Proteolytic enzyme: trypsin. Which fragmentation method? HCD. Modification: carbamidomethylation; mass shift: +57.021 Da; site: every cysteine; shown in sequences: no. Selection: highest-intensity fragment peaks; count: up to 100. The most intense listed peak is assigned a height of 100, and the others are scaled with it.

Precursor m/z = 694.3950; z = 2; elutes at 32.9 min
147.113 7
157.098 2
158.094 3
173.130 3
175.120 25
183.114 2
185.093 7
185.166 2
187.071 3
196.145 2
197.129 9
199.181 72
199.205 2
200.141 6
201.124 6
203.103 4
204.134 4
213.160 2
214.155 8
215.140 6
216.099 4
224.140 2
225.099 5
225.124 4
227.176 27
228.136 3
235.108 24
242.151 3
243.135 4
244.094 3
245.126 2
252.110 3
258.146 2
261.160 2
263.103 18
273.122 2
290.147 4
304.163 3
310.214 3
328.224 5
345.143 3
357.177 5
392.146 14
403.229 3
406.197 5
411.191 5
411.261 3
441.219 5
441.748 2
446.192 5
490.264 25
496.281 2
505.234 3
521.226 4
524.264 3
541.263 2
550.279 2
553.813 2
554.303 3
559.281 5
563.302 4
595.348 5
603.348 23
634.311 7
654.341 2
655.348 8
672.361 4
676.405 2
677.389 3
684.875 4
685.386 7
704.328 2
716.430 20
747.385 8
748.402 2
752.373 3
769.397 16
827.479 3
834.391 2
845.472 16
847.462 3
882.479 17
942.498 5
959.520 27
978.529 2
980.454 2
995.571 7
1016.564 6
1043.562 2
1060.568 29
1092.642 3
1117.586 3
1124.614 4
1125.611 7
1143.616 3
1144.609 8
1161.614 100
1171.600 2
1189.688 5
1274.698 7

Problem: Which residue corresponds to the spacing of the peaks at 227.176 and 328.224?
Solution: A residue mass of 101.048, that of threonine (T), matches the observed gap of 101.048.

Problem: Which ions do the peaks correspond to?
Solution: 175.12 -> y1 +R; 290.15 -> y2 +D; 403.23 -> y3 +L; 490.26 -> y4 +S; 603.35 -> y5 +I; 716.43 -> y6 +L; 845.47 -> y7 +E; 959.52 -> y8 +N; 1060.57 -> y9 +T; 1161.61 -> y10 +T; 1274.70 -> y11 +I; 227.18 -> b2 +II; 328.22 -> b3 +T; 672.36 -> b6 +TNE; 158.09 -> y1-NH3; 273.12 -> y2-NH3; 942.50 -> y8-NH3; 310.21 -> b3-H2O; 411.26 -> b4-H2O; 654.34 -> b6-H2O; 199.18 -> a2; 685.39 -> precursor-H2O 2+; 173.13 -> internal-IS-CO; 183.11 -> internal-IS-H2O; 185.09 -> internal-TT-H2O; 197.13 -> internal-IT-H2O; 201.12 -> internal-IS; 203.10 -> internal-TT; 215.14 -> internal-IT; 216.10 -> internal-TN; 225.12 -> internal-EL-H2O; 243.14 -> internal-EL; 244.09 -> internal-NE; 345.14 -> internal-TNE; 357.18 -> internal-NEL; 446.19 -> internal-TTNE

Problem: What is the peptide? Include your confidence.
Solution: {"IITTNELISLDR": "very high"}
Likely co-fragmented peptide: DFELLNTLHER, 2+, precursor 693.86. Ions: 263.10 -> b2; 304.16 -> y2; 392.15 -> b3; 441.22 -> y3; 505.23 -> b4; 554.30 -> y4; 769.40 -> y6; 882.48 -> y7; 995.57 -> y8; 1124.61 -> y9